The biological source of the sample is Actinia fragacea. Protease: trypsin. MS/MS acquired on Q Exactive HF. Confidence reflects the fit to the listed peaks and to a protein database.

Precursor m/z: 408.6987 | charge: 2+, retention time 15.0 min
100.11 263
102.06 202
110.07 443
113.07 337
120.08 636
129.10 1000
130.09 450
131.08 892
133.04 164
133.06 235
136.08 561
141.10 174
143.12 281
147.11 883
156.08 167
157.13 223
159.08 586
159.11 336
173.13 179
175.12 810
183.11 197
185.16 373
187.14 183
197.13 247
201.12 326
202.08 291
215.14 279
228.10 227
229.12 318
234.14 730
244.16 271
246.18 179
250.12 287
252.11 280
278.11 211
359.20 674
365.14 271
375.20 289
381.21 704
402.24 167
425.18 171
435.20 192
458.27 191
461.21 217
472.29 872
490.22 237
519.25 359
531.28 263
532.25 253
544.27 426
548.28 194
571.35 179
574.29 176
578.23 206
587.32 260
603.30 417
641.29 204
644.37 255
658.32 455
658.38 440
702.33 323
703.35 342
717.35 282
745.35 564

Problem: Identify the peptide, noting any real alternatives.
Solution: ASNYFSK
Confidence in the match: 0.99

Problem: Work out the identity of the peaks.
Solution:
129.10  y1-18
131.08  a2
147.11  y1
234.14  y2
381.21  y3
120.08  imm(F)
159.08  b2
745.35  y6
136.08  imm(Y)
658.32  y5
130.09  y1-17
544.27  y4
365.14  int(SNY)
641.29  y5-17
425.18  int(NYF)

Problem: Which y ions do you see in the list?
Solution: y1, y2, y3, y4, y5 and y6.

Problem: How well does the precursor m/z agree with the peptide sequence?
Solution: Error in ppm: +1.8 (calculated m/z 408.6980).